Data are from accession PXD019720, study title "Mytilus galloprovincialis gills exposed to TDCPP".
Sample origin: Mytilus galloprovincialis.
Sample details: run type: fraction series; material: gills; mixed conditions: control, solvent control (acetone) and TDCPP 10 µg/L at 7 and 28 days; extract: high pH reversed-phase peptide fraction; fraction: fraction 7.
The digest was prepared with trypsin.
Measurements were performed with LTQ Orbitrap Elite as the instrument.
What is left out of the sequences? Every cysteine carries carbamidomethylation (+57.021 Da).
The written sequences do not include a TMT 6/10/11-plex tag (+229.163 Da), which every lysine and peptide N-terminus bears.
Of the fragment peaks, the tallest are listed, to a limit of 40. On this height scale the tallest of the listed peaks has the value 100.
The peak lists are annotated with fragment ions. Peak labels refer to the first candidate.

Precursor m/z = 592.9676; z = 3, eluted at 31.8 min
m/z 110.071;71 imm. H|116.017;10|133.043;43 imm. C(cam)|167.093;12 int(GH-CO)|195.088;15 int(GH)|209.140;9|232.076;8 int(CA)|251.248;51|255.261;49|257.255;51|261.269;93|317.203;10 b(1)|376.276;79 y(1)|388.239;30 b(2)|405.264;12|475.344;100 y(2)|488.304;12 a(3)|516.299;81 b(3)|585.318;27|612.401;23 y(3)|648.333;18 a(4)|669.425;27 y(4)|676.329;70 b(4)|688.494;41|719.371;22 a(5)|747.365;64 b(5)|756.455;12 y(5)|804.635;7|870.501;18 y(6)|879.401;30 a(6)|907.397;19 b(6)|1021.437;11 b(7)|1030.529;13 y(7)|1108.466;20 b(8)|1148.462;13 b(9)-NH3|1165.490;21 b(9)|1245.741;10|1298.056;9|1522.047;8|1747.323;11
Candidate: SAQCACNSGHVK
ID confidence: 99%
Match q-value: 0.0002; Stretches of unproven order: none